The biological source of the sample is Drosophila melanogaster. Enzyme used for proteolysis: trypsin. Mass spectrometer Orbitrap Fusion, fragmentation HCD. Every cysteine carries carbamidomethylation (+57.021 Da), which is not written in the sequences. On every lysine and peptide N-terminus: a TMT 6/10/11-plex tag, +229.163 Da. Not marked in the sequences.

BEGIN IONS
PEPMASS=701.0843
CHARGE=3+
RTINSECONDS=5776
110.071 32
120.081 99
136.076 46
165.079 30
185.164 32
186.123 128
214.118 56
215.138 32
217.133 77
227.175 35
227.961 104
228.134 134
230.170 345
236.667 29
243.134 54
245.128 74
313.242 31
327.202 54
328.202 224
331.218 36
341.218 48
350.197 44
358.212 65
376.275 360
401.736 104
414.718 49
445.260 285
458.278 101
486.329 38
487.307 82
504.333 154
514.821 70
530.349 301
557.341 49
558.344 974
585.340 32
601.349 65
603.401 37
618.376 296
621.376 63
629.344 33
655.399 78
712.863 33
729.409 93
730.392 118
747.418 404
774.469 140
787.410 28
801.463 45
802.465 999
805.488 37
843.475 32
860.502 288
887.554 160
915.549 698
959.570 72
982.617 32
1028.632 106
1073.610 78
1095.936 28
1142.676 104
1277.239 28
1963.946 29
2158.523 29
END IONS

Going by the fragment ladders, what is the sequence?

Charge 3+ and m/z 701.0843 put the neutral mass of the precursor at 2100.231 Da.

y ladder from the C-terminus, baseline water + proton = 19.018:
y1 376.275: +357.257 = K(+229.16)
y2 504.333: +128.058 = Q
y3 618.376: +114.043 = N
y4 747.418: +129.042 = E
y5 860.502: +113.084 = L/I
y6 959.570: +99.068 = V
y7 1073.610: +114.040 = N
Between the last y ion and the whole peptide (MH+): 1027.63 = a gap, left open

We read the b series from the N-terminus, starting from a proton (1.007):
b1 331.218: +330.211 = T with the terminal +229.16
b2 445.260: +114.042 = N
b3 558.344: +113.084 = L/I
b4 655.399: +97.055 = P
b5 802.465: +147.066 = F
b6 915.549: +113.084 = L/I
b7 1028.632: +113.083 = L/I
b8 1142.676: +114.044 = N

Matched peptide: TNIPFLLNVLENQK. Calculated mass: 2100.235 Da. The steps do not tell L from I, so the letters chosen there are not shown by the ladders.

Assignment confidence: 0.99
Matched peaks: b5 802.465; b3 558.344; b6 915.549; y4 747.418; y1 376.275; tag ion 230.170; a3 530.349; y3 618.376; y5 860.502; b2 445.260; a6 887.554; y2 504.333; a5 774.469; int. NI 228.134; int. NV-CO 186.123; y4-NH3 730.392; b7 1028.632; b8 1142.676; imm F 120.081; y4-H2O 729.409; y2-NH3 487.307; b4 655.399; y7 1073.610; int. PF-CO 217.133; int. PF 245.128; y6 959.570; int. IPF 358.212; y3-NH3 601.349; int. NV 214.118; int. LE 243.134; int. LNV 327.202; int. LLN 341.218; b1 331.218; int. LL 227.175; int. LE-CO 215.138; y5-NH3 843.475; y8-NH3²⁺ 585.340